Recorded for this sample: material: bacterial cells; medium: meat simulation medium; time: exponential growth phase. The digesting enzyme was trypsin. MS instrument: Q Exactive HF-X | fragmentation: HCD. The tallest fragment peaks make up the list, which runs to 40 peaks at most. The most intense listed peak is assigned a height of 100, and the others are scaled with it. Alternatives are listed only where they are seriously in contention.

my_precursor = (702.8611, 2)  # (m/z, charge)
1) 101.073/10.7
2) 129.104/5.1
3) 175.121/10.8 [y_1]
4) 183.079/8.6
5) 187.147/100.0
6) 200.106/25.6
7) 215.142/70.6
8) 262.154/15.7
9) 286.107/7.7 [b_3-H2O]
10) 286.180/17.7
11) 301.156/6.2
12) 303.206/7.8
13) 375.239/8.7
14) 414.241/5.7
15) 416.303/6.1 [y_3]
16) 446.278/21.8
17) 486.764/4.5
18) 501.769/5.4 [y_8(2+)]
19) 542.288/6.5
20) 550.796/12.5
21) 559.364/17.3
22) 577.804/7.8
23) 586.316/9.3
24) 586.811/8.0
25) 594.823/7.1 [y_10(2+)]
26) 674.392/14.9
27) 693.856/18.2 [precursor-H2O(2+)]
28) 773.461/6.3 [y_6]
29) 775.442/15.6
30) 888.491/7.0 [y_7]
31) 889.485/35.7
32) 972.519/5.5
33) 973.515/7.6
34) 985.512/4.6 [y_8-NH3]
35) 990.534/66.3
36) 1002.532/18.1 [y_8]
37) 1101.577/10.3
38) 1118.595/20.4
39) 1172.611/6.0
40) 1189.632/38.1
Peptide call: ESSVNDEIDKLR
Assignment confidence: 99%
Calculated mass: 1403.6892 Da | Precursor mass error: +13.1 ppm | Intensity explained: 13% | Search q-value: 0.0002 | Order taken from the database: E1-S2, S3-V4, E7-D9, K10-L11
Likely interfering peptide: TLAQTNTDIALSR [z=2] - b_2 215.142, y_2 262.154, b_3 286.180, y_3 375.239, b_4 414.241, y_4 446.278, y_5 559.364, y_6 674.392, y_7 775.442, y_8 889.485, y_9 990.534, y_10 1118.595, y_11 1189.632